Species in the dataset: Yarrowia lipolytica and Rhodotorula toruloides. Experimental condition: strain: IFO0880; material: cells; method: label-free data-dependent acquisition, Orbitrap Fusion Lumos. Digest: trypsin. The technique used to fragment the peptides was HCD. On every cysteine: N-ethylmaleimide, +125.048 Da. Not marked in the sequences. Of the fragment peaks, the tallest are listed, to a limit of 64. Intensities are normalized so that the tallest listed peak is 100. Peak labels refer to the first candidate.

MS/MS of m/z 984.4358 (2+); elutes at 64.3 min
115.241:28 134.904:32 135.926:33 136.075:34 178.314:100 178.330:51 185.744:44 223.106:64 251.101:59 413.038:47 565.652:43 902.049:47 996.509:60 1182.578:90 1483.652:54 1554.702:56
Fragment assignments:
ion	m/z
y8	996.509
y10 +DA	1182.578
y13 +DGE	1483.652
y14 +A	1554.702
b2 +SY	251.101
a2	223.106
Imm-Y	136.075
Best candidate: SYYADGEDAYSMQLNLK
ID confidence: good
Also possible: none found
Modified residues: none | Calculated mass: 1966.8619 Da | Error: -2.4 ppm | Explained intensity: 50% | Observed mass: 1966.857 Da | Order not shown by the fragments: S1-Y2, D5-E7, D8-A9, Y10-K17